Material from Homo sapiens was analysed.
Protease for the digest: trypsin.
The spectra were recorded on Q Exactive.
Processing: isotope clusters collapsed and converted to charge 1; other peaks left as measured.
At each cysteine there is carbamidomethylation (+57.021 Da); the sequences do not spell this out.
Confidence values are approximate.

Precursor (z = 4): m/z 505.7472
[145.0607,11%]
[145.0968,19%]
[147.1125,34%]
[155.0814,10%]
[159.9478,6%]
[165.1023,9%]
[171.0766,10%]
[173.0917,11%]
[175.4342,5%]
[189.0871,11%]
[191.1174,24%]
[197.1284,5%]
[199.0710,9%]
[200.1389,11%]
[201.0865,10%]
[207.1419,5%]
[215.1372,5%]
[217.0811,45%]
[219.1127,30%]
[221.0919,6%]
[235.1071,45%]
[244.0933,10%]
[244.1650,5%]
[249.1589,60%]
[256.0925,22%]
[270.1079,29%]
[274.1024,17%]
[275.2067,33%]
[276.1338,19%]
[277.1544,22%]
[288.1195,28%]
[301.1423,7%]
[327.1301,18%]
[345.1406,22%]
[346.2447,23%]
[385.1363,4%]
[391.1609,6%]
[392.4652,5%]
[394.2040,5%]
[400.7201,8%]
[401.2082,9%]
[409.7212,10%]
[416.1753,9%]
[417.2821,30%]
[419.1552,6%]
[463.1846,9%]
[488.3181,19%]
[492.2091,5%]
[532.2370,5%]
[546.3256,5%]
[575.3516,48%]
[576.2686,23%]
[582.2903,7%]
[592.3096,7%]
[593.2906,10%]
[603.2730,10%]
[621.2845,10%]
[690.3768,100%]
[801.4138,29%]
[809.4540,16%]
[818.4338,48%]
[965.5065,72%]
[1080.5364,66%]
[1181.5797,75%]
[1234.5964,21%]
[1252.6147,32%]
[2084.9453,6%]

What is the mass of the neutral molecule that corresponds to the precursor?
(m/z − 1.00728) × 4 = 2018.960 Da.

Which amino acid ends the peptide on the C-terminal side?
K = lysine.

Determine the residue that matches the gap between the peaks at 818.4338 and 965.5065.
It works out to 147.0727, which fits phenylalanine (F) (residue mass 147.0684).

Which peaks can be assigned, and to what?
internal GS	145.0607
internal AT-CO	145.0968
y1	147.1125
internal AT-H2O	155.0814
internal AT	173.0917
internal SE-CO	189.0871
internal AF-CO	191.1174
internal SE-H2O	199.0710
internal AK	200.1389
internal EA	201.0865
internal SE	217.0811
internal AF	219.1127
internal YG	221.0919
internal QD	244.0933
a2	249.1589
internal GSE-H2O	256.0925
internal SEA-H2O	270.1079
internal GSE	274.1024
y2	275.2067
internal FQ	276.1338
b2	277.1544
internal SEA	288.1195
internal GSEA	345.1406
y3	346.2447
internal DFQ	391.1609
y8-H2O 2+	400.7201
y8-NH3 2+	401.2082
y8 2+	409.7212
y4	417.2821
y5	488.3181
internal TDFQ	492.2091
b5-H2O	532.2370
y6	575.3516
y11-H2O 2+	582.2903
a6	593.2906
b6-H2O	603.2730
b6	621.2845
y7	690.3768
y8-NH3	801.4138
y8	818.4338
y9	965.5065
y10	1080.5364
y11	1181.5797
y12-H2O	1234.5964
y12	1252.6147

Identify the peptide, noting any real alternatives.
LYGSEAFATDFQDSAAAKK [near certain]

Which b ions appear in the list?
b2 and b6.

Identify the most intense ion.
m/z 690.3768 is y7: the last 7 residues (DSAAAKK), charge 1+.

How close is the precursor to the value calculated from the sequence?
We calculate m/z 505.7469, so the error is +0.6 ppm.